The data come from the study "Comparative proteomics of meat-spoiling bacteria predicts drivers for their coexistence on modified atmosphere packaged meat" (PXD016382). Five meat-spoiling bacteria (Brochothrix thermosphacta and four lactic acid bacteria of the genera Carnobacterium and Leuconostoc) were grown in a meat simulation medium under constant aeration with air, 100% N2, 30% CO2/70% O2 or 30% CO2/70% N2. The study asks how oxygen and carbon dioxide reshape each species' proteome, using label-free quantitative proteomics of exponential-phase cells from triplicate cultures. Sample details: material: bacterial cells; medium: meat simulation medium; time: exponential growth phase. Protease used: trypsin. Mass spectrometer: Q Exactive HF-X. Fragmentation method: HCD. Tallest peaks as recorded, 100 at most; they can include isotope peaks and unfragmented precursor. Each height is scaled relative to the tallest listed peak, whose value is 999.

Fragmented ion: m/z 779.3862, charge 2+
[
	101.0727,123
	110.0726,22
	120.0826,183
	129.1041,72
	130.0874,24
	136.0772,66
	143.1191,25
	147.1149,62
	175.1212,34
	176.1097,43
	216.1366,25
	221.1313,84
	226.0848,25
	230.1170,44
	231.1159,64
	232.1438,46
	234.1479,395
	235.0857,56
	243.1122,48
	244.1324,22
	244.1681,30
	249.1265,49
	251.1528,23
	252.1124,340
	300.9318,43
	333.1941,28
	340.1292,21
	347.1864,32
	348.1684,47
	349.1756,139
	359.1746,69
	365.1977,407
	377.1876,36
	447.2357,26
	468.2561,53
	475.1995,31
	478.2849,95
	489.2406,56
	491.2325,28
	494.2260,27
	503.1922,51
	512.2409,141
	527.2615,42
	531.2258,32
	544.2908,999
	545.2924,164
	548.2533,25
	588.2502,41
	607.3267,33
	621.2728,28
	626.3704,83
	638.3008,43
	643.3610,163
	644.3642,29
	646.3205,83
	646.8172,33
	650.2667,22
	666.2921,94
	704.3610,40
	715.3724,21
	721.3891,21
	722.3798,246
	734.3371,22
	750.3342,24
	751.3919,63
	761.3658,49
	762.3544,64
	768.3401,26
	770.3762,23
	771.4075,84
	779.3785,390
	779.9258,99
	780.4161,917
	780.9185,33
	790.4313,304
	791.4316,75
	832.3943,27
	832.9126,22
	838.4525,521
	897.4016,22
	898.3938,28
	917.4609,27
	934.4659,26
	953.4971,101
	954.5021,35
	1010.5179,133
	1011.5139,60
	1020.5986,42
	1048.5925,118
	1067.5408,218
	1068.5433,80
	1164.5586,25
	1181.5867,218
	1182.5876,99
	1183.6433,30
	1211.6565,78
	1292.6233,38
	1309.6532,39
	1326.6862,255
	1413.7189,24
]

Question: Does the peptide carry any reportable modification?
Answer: No modifications to list.

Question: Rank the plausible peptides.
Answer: FTQNGGYFVPNTGR
ID confidence: confident, 99%

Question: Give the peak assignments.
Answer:
101.0727 → immonium Q
120.0826 → immonium F
136.0772 → immonium Y
175.1212 → y1
221.1313 → a2
230.1170 → TQ internal
231.1159 → b2-H2O
232.1438 → y2
243.1122 → QN internal
249.1265 → b2
333.1941 → y3
359.1746 → b3-H2O
377.1876 → b3
447.2357 → y4
491.2325 → b4
527.2615 → y5-NH3
531.2258 → b5-NH3
544.2908 → y5
545.2924 → y5 iso1
548.2533 → b5
588.2502 → b6-NH3
643.3610 → y6
644.3642 → y6 iso1
646.3205 → y12-H2O²⁺
646.8172 → y12-H2O²⁺ iso1
750.3342 → b7-H2O
768.3401 → b7
770.3762 → p-H2O²⁺
790.4313 → y7
791.4316 → y7 iso1
897.4016 → b8-H2O
953.4971 → y8
954.5021 → y8 iso1
1010.5179 → y9
1011.5139 → y9 iso1
1067.5408 → y10
1068.5433 → y10 iso1
1164.5586 → y11-NH3
1181.5867 → y11
1182.5876 → y11 iso1
1292.6233 → y12-NH3
1309.6532 → y12

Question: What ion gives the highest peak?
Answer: That's y5 at m/z 544.2908, in other words the last 5 residues (PNTGR), charge 1+.

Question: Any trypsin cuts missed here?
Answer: It has none.